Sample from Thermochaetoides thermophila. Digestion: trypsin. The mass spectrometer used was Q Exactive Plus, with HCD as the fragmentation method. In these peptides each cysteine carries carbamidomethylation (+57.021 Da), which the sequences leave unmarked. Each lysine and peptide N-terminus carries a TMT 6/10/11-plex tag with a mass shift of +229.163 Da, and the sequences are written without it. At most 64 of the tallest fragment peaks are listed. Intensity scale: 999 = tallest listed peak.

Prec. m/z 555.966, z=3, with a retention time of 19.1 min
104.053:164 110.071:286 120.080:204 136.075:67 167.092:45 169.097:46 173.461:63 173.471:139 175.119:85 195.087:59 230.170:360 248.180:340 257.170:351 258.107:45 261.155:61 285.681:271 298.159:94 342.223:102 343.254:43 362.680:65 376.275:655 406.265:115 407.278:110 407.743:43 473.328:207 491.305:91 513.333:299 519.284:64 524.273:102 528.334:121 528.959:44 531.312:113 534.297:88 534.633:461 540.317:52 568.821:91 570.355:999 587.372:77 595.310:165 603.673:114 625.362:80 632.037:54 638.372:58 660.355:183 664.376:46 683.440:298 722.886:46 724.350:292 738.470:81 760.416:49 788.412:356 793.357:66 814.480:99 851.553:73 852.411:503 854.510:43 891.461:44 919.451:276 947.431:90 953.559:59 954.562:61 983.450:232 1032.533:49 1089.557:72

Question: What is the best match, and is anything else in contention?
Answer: M[+15.9949]FAEQMIGHK, 0.99

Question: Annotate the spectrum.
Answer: 376.28 y1+, 513.33 y2+, 257.17 y2++, 570.36 y3+, 285.68 y3++, 683.44 y4+, 342.22 y4++, 814.48 y5+, 407.74 y5++, 524.27 b2+, 595.31 b3+, 724.35 b4+, 852.41 b5+, 983.45 b6+, 531.31 b3-CH4SO+, 660.36 b4-CH4SO+, 788.41 b5-CH4SO+, 919.45 b6-CH4SO+, 1032.53 b7-CH4SO+, 1089.56 b8-CH4SO+, 534.63 p-CH4SO+++, 167.09 int GH-CO, 195.09 int GH, 258.11 int EQ, 104.05 Imm-M, 110.07 Imm-H, 120.08 Imm-F, 230.17 cleaved tag

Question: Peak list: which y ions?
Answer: y1, y2, y3, y4 and y5.

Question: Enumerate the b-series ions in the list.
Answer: b2, b3, b4, b5 and b6.

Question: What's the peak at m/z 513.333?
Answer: The identity of the m/z 513.333 peak is y2+: the last 2 residues (HK), charge 1+.

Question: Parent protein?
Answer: Succinate--CoA ligase [ADP-forming] subunit beta, mitochondrial (CTHT_0005390, G0RY46, Chaetomium thermophilum), residues 557 to 566.